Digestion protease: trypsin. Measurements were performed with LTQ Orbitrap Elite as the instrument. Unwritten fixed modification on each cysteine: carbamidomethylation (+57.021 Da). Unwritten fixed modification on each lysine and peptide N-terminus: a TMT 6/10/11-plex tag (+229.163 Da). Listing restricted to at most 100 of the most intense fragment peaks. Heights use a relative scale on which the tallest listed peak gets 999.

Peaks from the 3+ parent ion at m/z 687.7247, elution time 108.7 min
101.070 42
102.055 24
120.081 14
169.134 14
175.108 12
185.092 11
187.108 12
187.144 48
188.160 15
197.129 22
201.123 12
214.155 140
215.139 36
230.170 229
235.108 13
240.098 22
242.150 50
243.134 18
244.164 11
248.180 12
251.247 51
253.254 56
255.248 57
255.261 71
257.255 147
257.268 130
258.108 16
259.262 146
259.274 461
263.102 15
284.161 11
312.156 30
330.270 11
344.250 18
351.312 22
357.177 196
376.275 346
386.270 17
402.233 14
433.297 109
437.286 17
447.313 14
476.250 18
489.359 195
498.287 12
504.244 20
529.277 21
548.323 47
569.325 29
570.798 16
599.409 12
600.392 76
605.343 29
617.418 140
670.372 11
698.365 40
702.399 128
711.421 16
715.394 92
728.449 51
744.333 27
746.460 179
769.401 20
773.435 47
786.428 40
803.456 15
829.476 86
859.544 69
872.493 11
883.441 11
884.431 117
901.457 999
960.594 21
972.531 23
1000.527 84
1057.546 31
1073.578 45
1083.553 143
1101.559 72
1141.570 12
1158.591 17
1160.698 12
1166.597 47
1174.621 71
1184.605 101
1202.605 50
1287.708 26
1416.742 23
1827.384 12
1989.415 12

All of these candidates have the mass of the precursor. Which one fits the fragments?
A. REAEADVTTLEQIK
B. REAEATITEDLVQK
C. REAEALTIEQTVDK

The answer is REAEADVTTLEQIK, option A. Count of matched b and y ions: 12 for A, 4 for B and 4 for C.

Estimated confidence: near certain
Marked peaks:
901.457  b6
376.275  y1
230.170  cleaved tag
489.359  y2
746.460  y4
1083.553  b8-18
214.155  internal-QI-28
617.418  y3
884.431  b6-17
1184.605  b9-18
715.394  b4
1000.527  b7
600.392  y3-17
859.544  y5
728.449  y4-18
242.150  internal-QI
187.144  internal-TL-28
101.070  imm(Q)
698.365  b4-17
786.428  b5
215.139  internal-TL
569.325  b3-17
102.055  imm(E)
972.531  a7
197.129  internal-TL-18
240.098  internal-EQ-18
960.594  y6
769.401  b5-17
243.134  internal-LE
386.270  b1
258.108  internal-EQ
1160.698  y8
498.287  b2-17
201.123  internal-VT
599.409  y3-18
883.441  b6-18